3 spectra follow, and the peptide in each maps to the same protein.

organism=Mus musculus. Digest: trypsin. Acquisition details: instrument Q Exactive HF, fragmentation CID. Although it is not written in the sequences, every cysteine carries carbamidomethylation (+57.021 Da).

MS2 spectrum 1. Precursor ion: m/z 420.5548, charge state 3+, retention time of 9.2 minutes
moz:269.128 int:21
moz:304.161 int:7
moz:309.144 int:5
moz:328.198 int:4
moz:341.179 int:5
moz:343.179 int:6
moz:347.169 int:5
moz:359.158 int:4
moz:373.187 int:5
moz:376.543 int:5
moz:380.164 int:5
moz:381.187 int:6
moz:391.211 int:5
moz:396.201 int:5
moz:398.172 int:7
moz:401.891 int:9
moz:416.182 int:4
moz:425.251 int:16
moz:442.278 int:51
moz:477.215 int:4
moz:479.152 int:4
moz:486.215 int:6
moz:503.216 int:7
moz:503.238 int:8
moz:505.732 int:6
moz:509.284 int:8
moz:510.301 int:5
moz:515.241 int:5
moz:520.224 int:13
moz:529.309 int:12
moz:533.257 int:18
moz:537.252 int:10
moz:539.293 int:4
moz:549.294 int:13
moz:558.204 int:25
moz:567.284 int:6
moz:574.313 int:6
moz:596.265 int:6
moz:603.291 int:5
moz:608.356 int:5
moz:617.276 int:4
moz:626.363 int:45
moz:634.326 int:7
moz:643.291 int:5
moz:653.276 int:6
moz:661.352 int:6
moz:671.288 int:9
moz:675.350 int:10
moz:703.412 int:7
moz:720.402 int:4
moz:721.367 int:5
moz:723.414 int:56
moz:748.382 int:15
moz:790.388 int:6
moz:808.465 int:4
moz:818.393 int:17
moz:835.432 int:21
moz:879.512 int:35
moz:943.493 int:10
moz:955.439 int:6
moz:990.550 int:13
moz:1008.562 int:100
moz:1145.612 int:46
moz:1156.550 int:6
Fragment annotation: b5++ (269.128), b6-NH3++ (309.144), y3-NH3 (328.198), y4-NH3 (425.251), y4 (442.278), b5-NH3 (520.224), y5 (529.309), b5 (537.252), y6-H2O (608.356), b6-NH3 (617.276), y6 (626.363), y7 (723.414), b8 (818.393), y8 (879.512), b10-NH3 (955.439), y9-H2O (990.550), y9 (1008.562), y10 (1145.612)
Ranked matches:
1) GGHERPPSPGLR (firm)

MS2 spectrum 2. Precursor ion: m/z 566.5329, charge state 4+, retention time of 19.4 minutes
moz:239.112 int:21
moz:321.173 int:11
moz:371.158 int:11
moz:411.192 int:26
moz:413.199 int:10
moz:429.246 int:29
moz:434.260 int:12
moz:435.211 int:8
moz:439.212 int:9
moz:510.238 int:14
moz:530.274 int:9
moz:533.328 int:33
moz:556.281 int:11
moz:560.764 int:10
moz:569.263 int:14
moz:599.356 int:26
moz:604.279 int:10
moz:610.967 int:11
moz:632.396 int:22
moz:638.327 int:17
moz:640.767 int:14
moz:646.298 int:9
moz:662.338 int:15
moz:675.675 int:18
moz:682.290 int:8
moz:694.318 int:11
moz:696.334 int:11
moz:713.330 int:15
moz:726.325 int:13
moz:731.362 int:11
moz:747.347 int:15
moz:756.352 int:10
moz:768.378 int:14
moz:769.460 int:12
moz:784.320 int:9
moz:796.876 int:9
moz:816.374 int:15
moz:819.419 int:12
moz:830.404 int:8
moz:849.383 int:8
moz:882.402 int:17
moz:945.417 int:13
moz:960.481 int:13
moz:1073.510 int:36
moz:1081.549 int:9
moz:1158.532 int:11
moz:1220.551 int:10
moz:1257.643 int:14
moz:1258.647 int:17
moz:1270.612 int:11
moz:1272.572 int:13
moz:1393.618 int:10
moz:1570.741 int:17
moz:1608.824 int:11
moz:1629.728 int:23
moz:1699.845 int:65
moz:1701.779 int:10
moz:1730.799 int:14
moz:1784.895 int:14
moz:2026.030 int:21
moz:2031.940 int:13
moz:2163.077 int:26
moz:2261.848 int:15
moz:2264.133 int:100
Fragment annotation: b2 (239.112), y3 (321.173), y4 (434.260), y5 (533.328), b11++ (560.764), y6 (632.396), y19+++ (675.675), b13-H2O++ (682.290), b7-H2O (694.318), y7 (769.460), b15++ (816.374), b8 (849.383), y20++ (1081.549), y11 (1258.647), y15 (1608.824), b16 (1730.799)
Ranked matches:
1) THIESSGHGVDTCLHVVLSSK (firm)

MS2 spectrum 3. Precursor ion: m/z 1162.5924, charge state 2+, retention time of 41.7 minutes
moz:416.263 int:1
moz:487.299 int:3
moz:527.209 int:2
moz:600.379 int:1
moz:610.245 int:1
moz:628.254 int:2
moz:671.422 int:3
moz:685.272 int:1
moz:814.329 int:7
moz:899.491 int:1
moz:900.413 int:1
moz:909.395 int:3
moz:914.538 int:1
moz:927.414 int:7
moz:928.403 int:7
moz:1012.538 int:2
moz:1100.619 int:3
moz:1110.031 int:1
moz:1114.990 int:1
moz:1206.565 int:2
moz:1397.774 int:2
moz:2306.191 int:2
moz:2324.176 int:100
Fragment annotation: y4 (416.263), y5 (487.299), b6 (527.209), y6 (600.379), b7-H2O (610.245), b7 (628.254), y7 (671.422), b8 (685.272), b9 (814.329), y19++ (899.491), b10-H2O (909.395), y10 (914.538), b10 (927.414), y21++ (1012.538), y12 (1100.619), b13-H2O (1206.565), y15 (1397.774), prec (2324.176)
Ranked matches:
1) ADGGPETGELPSIGEATAALALAGR (firm)

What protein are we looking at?
Pleckstrin homology-like domain family B member 1 (Phldb1, Q6PDH0).

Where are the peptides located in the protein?
GGHERPPSPGLR (318-329), ADGGPETGELPSIGEATAALALAGR (629-653), THIESSGHGVDTCLHVVLSSK (1242-1262).

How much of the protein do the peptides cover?
Coverage by residue: 58 of 1371 (4%).